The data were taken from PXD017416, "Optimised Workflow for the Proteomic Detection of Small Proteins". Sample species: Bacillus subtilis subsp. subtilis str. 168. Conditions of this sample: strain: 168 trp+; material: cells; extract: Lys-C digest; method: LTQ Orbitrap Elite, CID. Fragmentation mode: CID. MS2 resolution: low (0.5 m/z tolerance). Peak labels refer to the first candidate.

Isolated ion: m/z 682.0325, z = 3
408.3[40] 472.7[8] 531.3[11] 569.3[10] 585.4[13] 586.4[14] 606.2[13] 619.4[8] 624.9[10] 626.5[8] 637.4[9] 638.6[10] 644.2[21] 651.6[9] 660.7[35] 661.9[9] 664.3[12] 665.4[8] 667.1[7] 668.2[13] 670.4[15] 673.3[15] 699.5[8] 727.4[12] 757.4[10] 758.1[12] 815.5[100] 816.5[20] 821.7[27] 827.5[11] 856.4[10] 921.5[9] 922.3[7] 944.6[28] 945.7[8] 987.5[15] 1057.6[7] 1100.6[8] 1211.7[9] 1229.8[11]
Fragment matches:
m/z 408.3: y7 2+
m/z 472.7: y8 2+
m/z 531.3: b6
m/z 619.4: y5
m/z 626.5: b7-H2O
m/z 644.2: b7
m/z 664.3: b13 2+
m/z 727.4: b8-H2O
m/z 757.4: y13 2+
m/z 815.5: y7
m/z 816.5: y7 13C
m/z 821.7: y15 2+
m/z 921.5: y17 2+
m/z 944.6: y8
m/z 945.7: y8 13C
m/z 987.5: b10
m/z 1057.6: y9
m/z 1100.6: b11
Proposed peptide: SDTVGAITEILEPVK(+43.01)ETAK
Certainty: 90%
Formula: C88H150N22O33; Calculated mass: 2043.0736 Da; Mass error: +1.0 ppm; Explained intensity: 58%; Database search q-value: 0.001; Protein: Uncharacterized protein YjlC (yjlC, O34633); Protein positions: 67-85; Measured neutral mass: 2043.076 Da